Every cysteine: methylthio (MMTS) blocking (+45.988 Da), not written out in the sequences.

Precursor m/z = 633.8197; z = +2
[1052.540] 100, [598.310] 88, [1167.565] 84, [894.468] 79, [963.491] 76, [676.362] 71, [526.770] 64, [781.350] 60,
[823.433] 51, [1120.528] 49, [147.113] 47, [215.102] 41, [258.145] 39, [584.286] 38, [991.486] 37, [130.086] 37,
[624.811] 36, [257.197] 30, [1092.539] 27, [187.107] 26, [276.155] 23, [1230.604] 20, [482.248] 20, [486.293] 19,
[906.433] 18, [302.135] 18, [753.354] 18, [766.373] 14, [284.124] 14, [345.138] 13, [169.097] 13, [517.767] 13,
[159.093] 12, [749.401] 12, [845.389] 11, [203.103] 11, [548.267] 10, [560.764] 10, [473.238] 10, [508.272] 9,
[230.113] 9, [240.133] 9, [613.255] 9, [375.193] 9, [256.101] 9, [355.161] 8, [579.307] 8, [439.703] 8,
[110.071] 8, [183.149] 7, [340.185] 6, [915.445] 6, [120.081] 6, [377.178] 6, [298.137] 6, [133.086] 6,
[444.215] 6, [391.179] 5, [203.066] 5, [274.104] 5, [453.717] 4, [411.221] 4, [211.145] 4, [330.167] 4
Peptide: VN[Deamidated]PVELSHNEK 75%
Peak identities:
1052.540 y(9)
1167.565 y(10)
963.491 a(9)
526.770 y(9)^2
1120.528 b(10)
147.113 y(1)
215.102 b(2)
258.145 y(2)-H2O
584.286 y(10)^2
991.486 b(9)
130.086 y(1)-NH3
624.811 precursor-H2O^2
187.107 a(2)
276.155 y(2)
517.767 y(9)-H2O^2
560.764 b(10)^2
110.071 H immonium
411.221 b(4)
330.167 internal-ELS

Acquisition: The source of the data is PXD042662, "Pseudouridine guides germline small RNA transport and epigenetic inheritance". Sample origin: Arabidopsis thaliana. The study asks whether pseudouridine marks inherited germline small RNAs in Arabidopsis and mouse. This proteomics part immunoprecipitates GFP-tagged NHP2, a cofactor of the pseudouridine synthase DKC1, from Arabidopsis plants and compares it with control immunoprecipitations from wild-type Col-0 plants to find interacting proteins such as Argonautes. Sample details: extract: anti-GFP immunoprecipitation. The protease used was trypsin. Data acquired on Orbitrap Exploris 480.